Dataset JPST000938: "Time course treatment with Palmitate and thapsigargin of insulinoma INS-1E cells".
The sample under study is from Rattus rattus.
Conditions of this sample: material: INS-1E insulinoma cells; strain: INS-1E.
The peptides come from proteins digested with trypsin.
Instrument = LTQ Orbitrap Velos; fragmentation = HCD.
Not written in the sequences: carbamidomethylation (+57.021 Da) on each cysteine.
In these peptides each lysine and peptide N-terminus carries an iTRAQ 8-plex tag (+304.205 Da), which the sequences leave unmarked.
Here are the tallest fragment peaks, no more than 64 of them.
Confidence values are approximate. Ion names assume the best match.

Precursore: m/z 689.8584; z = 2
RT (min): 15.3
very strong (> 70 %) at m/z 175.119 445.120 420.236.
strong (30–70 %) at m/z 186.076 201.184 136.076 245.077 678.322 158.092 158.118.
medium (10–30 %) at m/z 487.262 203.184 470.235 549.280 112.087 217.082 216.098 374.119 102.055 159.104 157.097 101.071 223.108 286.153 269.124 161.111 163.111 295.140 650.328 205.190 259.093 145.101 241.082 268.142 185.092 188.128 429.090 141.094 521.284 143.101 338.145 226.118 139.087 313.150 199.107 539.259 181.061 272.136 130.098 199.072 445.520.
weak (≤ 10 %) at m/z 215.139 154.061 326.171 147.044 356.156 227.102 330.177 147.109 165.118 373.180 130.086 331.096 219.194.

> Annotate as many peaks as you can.
y_1 at 175.119, y_4 at 487.262, b_1 at 420.236, b_2 at 549.280, b_3 at 678.322, y_1-NH3 at 158.092, y_2-NH3 at 286.153, y_3-NH3 at 373.180, y_4-NH3 at 470.235, a_2 at 521.284, a_3 at 650.328, internal PSQ-H2O at 295.140, internal PSQ at 313.150, immonium Q at 101.071, immonium E at 102.055, immonium R-NH3 at 112.087

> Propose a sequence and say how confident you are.
DEELTPSQR (prob. 99%)

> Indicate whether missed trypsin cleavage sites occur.
No site was missed.

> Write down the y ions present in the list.
y1 and y4.

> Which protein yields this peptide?
Membrane-bound glycerophospholipid O-acyltransferase 2 (Mboat2, Q3T1J2, Rattus norvegicus), residues 156 to 164.

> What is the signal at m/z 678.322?
The peak at m/z 678.322 comes from b_3, that is, the first 3 residues (DEE), charge 1+.